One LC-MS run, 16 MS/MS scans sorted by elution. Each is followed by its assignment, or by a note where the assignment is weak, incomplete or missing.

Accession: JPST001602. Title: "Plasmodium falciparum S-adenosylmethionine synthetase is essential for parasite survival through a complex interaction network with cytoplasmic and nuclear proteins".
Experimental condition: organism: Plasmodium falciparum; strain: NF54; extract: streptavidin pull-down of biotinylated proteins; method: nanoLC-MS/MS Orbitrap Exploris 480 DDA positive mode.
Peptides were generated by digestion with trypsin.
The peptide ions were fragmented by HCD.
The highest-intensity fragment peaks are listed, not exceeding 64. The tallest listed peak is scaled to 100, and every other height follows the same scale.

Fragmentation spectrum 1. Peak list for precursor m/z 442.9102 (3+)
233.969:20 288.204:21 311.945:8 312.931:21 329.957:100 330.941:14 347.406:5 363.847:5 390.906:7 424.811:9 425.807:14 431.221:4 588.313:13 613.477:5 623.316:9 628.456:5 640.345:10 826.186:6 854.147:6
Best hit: KPVNSNVANDIR (confidence 90%)
Modifications: none
Molecular formula: C55H95N19O19
Bonds covered: 3 of 11
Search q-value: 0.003
Ion assignments:
288.204 y2+
588.313 y5+
640.345 b6+
623.316 b6-NH3+

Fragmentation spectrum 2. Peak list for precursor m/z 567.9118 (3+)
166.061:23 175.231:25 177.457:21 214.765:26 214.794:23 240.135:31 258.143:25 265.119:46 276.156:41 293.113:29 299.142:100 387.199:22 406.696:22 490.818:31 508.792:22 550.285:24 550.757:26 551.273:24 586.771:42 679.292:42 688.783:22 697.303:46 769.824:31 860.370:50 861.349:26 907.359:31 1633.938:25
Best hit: YYEEEKYYEEEK (confidence 90%)
Modifications: none
Molecular formula: C78H104N14O29
Bonds covered: 4 of 11
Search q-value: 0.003
Ion assignments:
299.142 a2+
860.370 y6+
697.303 y5+
679.292 y5-H2O+
276.156 y2+
769.824 y11++
258.143 y2-H2O+

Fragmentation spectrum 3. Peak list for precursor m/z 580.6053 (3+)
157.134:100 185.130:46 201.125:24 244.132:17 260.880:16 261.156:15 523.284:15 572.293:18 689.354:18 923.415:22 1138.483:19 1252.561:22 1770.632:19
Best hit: ALATMNSQDMASDEKK (confidence 90%)
Modifications: none
Molecular formula: C69H118N20O28S2
Bonds covered: 4 of 15
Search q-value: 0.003
Ion assignments:
157.134 a2+
185.130 b2+
1252.561 y11+
923.415 y8+
1138.483 y10+

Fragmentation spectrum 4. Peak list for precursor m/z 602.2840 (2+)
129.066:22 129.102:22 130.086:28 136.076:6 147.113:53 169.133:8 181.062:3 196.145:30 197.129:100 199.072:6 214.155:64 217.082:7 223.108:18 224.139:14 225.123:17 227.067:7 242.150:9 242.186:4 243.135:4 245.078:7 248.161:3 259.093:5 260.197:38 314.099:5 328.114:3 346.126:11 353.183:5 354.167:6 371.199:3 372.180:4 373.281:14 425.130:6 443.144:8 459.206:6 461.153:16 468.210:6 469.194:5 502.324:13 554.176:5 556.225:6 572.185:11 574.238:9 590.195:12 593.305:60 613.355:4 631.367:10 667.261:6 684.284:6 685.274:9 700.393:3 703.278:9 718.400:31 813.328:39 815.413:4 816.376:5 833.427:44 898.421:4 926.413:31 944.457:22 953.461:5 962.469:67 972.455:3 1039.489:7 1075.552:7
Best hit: SYDSQFIDTK (confidence 55%); or TDGDYDYLIK isolated at M+1 (confidence 15%); or other (confidence 30%)
More than one peptide fits the precursor and some of the fragments.
Ion assignments, assuming the first:
147.113 y1+
130.086 y1-NH3+
129.102 y1-H2O+
223.108 a2+
136.076 imm(Y)
953.461 y8+
248.161 y2+
Probable second peptide in the scan: QIEDSEEIIK, 2+, precursor 602.31. Ions: b2+ 242.150, y2+ 260.197, y3+ 373.281, y4+ 502.324, y5+ 631.367, y6+ 718.400, y7+ 833.427, y8+ 962.469, y9+ 1075.552

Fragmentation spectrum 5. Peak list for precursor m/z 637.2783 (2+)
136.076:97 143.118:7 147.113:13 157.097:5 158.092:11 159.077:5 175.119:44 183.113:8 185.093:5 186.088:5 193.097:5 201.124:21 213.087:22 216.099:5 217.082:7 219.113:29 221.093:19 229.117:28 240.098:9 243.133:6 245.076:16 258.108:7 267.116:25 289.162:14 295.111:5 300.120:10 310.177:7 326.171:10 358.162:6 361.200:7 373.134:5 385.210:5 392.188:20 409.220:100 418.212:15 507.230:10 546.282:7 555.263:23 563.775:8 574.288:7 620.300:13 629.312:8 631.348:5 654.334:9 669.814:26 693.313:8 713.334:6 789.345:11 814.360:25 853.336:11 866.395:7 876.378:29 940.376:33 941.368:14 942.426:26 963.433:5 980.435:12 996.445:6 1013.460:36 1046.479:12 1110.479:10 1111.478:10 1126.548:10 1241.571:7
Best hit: YGLSC(+57.02)M(+15.99)QGWR (confidence 99%)
Modifications: carbamidomethylation on C5 and oxidation on M6
Molecular formula: C54H80N16O16S2
Bonds covered: 9 of 9
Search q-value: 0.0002
Ion assignments:
136.076 imm(Y)
175.119 y1+
940.376 y7+
876.378 y7-CH4SO+
221.093 b2+
418.212 y3+
1046.479 y9-CH4SO+
158.092 y1-NH3+
789.345 y6-CH4SO+
853.336 y6+
1110.479 y9+
1111.478 y9+ M+1
693.313 y5+
629.312 y5-CH4SO+
546.282 y4+
361.200 y2+
193.097 a2+

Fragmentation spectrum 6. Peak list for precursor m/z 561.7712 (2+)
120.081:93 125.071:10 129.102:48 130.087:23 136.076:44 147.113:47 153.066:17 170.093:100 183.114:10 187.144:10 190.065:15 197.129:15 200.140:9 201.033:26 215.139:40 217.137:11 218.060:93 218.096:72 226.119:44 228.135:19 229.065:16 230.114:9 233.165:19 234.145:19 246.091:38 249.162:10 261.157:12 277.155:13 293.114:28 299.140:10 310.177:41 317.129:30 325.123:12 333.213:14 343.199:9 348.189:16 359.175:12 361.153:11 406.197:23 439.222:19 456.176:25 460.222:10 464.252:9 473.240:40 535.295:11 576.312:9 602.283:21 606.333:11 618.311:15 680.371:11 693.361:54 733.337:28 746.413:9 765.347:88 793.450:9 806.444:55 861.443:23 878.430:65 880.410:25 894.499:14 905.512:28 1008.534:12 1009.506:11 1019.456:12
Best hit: ELFDDENIK (confidence 99%)
Modifications: none
Molecular formula: C49H75N11O19
Bonds covered: 4 of 8
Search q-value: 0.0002
Ion assignments:
120.081 imm(F)
129.102 y1-H2O+
147.113 y1+
215.139 a2+
733.337 y6+
880.410 y7+
130.087 y1-NH3+
618.311 y5+
Probable second peptide in the scan: GC(+57.02)VLSAAMVSK, 2+, precursor 561.79. Ions: b2+ 218.060, y2+ 234.145, b3+ 317.129, y3+ 333.213, y4+ 464.252, y7+ 693.361, y8+ 806.444, y9+ 905.512

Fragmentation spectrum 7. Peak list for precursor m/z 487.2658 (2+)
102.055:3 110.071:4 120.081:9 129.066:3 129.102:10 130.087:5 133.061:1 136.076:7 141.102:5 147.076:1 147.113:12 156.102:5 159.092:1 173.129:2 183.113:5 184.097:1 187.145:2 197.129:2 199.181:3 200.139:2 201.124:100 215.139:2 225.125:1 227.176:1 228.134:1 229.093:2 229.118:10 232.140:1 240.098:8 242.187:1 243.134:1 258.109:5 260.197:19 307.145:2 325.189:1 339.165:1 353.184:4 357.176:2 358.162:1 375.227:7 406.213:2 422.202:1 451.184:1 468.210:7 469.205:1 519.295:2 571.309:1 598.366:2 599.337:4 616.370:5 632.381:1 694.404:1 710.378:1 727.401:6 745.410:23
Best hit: DIEQLDIK (confidence 98%)
Modifications: none
Molecular formula: C42H72N10O16
Bonds covered: 5 of 7
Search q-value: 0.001
Ion assignments:
201.124 a2+
745.410 y6+
260.197 y2+
147.113 y1+
129.102 y1-H2O+
229.118 b2+
240.098 int. EQ-H2O
375.227 y3+
468.210 b4-H2O+
727.401 y6-H2O+
616.370 y5+
258.109 int. EQ
130.087 y1-NH3+
599.337 y5-NH3+
102.055 imm(E)
215.139 int. IE-CO
357.176 int. QLD
242.187 y2-H2O+
243.134 int. IE
225.125 int. IE-H2O
358.162 b3+

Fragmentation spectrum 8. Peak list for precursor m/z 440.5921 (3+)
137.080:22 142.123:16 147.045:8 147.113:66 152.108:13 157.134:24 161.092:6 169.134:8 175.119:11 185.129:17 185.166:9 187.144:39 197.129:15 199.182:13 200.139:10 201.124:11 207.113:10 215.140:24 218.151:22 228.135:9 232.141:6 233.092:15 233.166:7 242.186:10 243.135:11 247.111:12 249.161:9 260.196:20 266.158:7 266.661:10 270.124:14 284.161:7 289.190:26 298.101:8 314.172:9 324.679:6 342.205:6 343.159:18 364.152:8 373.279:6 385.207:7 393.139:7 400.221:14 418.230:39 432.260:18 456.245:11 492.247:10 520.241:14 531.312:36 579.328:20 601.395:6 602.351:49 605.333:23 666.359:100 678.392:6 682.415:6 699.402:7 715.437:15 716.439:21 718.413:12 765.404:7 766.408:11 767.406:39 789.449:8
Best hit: LKEYALAIEAAK (confidence 99%)
Modifications: none
Molecular formula: C61H102N14O18
Bonds covered: 8 of 11
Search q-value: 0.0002
Ion assignments:
147.113 y1+
602.351 y6+
418.230 y4+
531.312 y5+
289.190 y3+
605.333 b5+
218.151 y2+
715.437 y7+
400.221 y4-H2O+
718.413 b6+
201.124 y2-NH3+
492.247 int. KEYA
200.139 y2-H2O+
242.186 b2+
314.172 int. AIE
364.152 int. EYA
789.449 b7+
266.158 y5++
385.207 int. AIEA

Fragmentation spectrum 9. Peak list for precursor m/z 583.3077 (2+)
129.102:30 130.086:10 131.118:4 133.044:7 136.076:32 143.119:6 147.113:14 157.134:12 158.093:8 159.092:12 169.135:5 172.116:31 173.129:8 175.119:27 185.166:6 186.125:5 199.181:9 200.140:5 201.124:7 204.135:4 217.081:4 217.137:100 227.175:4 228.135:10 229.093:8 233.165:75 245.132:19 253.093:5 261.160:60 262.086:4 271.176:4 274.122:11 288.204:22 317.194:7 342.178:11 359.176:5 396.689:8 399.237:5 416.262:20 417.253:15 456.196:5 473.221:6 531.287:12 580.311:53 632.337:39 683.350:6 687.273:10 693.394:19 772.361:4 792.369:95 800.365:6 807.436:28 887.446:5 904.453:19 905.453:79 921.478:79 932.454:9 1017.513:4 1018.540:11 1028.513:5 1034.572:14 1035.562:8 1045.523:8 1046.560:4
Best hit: MLNNIYELR (confidence 99%)
Modifications: none
Molecular formula: C51H84N14O15S
Bonds covered: 8 of 8
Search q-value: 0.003
Ion assignments:
217.137 a2+
921.478 y7+
580.311 y4+
136.076 imm(Y)
807.436 y6+
175.119 y1+
288.204 y2+
245.132 b2+
693.394 y5+
904.453 y7-NH3+
417.253 y3+
1034.572 y8+
342.178 int. LNN
158.093 y1-NH3+
473.221 b4+
359.176 b3+
456.196 b4-NH3+
399.237 y3-H2O+
271.176 y2-NH3+

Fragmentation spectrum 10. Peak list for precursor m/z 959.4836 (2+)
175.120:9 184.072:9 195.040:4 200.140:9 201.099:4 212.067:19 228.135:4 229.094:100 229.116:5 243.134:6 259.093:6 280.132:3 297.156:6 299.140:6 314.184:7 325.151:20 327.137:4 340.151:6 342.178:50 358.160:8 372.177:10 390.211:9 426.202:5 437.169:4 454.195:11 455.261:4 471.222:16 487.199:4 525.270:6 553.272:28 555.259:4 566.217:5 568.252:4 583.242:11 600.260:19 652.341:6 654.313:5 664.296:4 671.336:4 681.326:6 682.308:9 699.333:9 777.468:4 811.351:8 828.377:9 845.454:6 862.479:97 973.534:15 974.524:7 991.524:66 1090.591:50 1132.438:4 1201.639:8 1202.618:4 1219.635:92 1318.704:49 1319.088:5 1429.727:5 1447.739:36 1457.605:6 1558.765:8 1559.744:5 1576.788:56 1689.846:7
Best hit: NNIEEVEVEPLVYNTR (confidence 99%)
Modifications: none
Molecular formula: C83H132N22O30
Bonds covered: 12 of 15
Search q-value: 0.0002
Ion assignments:
229.094 b2+
862.479 y7+
1219.635 y10+
991.524 y8+
1576.788 y13+
342.178 b3+
1090.591 y9+
1318.704 y11+
1447.739 y12+
553.272 y4+
325.151 b3-NH3+
600.260 b5+
212.067 b2-NH3+
471.222 b4+
454.195 b4-NH3+
583.242 b5-NH3+
372.177 int. IEE
699.333 b6+
828.377 b7+
682.308 b6-NH3+
175.120 y1+
390.211 y3+
200.140 int. NI-CO
811.351 b7-NH3+
1558.765 y13-H2O+
358.160 int. EEV
314.184 a3+
652.341 y5+
259.093 int. EE
340.151 int. EEV-H2O
243.134 int. IE
681.326 b6-H2O+
1429.727 y12-H2O+
201.099 a2+
228.135 int. NI
671.336 a6+
1202.618 y10-NH3+

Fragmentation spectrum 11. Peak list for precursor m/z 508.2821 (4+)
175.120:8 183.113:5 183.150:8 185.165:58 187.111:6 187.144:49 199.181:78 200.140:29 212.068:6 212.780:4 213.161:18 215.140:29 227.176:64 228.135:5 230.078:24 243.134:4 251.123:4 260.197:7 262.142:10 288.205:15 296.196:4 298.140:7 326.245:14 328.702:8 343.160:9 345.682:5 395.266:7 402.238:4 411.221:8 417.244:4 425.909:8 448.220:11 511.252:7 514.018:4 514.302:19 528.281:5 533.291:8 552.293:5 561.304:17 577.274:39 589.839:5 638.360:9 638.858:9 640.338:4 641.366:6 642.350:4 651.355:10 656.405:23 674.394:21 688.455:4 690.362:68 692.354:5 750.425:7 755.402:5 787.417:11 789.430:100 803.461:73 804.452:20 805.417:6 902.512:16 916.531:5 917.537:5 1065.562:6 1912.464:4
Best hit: GKVENINPLSDIVHPELR (confidence 90%)
Modifications: none
Molecular formula: C89H148N26O28
Bonds covered: 11 of 17
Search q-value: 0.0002
Ion assignments:
514.302 y4+
288.205 y2+
651.355 y5+
638.858 y11++ M+1
638.360 y11++
175.120 y1+
533.291 y9++
425.909 y11+++
511.252 b5-NH3+
750.425 y6+
641.366 b6+
1065.562 y9+
755.402 b7+
528.281 b5+
589.839 y10++
417.244 y3+

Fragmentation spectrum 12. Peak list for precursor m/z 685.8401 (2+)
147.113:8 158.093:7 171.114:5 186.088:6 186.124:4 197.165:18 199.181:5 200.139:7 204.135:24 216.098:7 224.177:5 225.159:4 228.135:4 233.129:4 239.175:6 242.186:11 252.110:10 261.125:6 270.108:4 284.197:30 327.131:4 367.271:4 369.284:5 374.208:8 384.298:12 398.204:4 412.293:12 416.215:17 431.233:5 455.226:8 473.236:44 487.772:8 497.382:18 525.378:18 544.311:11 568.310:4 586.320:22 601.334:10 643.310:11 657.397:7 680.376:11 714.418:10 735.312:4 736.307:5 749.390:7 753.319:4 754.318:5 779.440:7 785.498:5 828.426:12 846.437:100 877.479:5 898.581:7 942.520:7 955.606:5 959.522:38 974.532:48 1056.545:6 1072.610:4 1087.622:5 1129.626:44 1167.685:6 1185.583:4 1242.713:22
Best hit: NAENYVSTIFGR (confidence 90%)
Modifications: none
Molecular formula: C60H91N17O20
Bonds covered: 5 of 11
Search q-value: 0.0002
Ion assignments:
680.376 y6+
158.093 a2+
779.440 y7+
942.520 y8+
1056.545 y9+
186.088 b2+
1185.583 y10+
Probable second peptide in the scan: KLGILPYLGPDGK, 2+, precursor 685.91. Ions: y1+ 147.113, y2+ 204.135, b2+ 242.186, b4+ 412.293, y4+ 416.215, y5+ 473.236, b5+ 525.378, y6+ 586.320, y8+ 846.437, b8+ 898.581, y9+ 959.522, y10+ 1072.610, y11+ 1129.626, b11+ 1167.685, y12+ 1242.713

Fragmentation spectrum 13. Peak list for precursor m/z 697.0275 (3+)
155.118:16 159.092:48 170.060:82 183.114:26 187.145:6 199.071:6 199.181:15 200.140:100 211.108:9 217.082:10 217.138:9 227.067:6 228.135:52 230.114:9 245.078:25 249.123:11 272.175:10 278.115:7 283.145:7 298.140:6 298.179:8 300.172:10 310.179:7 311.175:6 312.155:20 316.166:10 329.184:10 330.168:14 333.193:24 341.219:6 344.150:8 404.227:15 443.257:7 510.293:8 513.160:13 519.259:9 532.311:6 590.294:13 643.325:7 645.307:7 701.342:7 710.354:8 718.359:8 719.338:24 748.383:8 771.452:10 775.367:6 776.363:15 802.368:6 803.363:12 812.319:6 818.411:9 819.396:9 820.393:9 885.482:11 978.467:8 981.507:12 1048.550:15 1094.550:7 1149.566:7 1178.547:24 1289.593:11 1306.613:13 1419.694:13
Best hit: NIIDTILQSDDITDEQKK (confidence 90%)
Modifications: none
Molecular formula: C88H149N23O35
Bonds covered: 7 of 17
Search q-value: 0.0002
Ion assignments:
200.140 a2+
228.135 b2+
1178.547 y10+
312.155 int. IDT-H2O
330.168 int. IDT
1419.694 y12+
1306.613 y11+
1289.593 y11-NH3+
329.184 int. LQS
211.108 b2-NH3+
748.383 y6+
710.354 y12++
701.342 y12-H2O++
532.311 y4+
341.219 b3+

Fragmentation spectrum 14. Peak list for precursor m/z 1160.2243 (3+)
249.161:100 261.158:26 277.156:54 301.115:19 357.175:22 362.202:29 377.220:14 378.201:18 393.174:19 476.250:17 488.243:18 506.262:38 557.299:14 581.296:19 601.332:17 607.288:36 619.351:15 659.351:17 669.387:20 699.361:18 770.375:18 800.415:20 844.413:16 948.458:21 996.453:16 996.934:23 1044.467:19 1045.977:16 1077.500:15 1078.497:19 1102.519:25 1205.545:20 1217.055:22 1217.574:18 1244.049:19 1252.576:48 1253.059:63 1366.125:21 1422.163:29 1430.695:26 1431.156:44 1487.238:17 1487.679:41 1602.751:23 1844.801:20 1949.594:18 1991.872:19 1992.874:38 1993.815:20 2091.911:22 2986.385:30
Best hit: IYTQIENIANDIVFC(+57.02)HNDLQENNIMNTNK (confidence 99%)
Modifications: carbamidomethylation on C15
Molecular formula: C148H232N42O51S2
Bonds covered: 18 of 28
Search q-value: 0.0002
Ion assignments:
249.161 a2+
277.156 b2+
1252.576 y21++
506.262 b4+
1992.874 y16+ M+1
607.288 y5+
2986.385 b25-NH3+
1422.163 y24-NH3++
362.202 y3+
261.158 y2+
1102.519 y18++
357.175 int. IEN
1217.055 y20++
948.458 y8+
1366.125 y23++
1205.545 y10+
1844.801 y15+
301.115 int. AND
1991.872 y16+
1078.497 y9+ M+1
1244.049 y21-NH3++
393.174 int. YTQ
488.243 b4-H2O+
378.201 b3+
601.332 b5-H2O+
476.250 y4+
1045.977 y17++
996.453 y16++
844.413 b7-H2O+
619.351 b5+
1077.500 y9+

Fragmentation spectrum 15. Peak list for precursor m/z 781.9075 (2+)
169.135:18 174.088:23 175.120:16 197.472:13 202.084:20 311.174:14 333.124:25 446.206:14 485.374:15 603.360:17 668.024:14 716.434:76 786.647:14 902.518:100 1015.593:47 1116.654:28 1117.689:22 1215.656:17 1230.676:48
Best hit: NSMNTLWIESVLR (confidence 99%)
Modifications: none
Molecular formula: C68H111N19O21S
Bonds covered: 7 of 12
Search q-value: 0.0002
Ion assignments:
902.518 y7+
716.434 y6+
1230.676 y10+
1015.593 y8+
1116.654 y9+
333.124 b3+
174.088 a2+
202.084 b2+
175.120 y1+

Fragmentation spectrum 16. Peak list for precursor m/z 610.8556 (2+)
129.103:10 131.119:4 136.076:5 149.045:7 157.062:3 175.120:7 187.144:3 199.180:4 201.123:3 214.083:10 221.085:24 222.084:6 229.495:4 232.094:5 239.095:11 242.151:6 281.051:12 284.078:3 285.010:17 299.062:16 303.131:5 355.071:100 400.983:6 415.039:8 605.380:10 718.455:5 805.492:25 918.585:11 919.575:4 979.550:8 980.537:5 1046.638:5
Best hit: SSGALSIFGLIR (confidence 99%)
Modifications: none
Molecular formula: C55H93N15O16
Bonds covered: 7 of 11
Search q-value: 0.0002
Ion assignments:
805.492 y7+
918.585 y8+
605.380 y5+
214.083 b3-H2O+
175.120 y1+
242.151 int. GAL
1046.638 y10+
718.455 y6+
303.131 b4+
232.094 b3+
157.062 b2-H2O+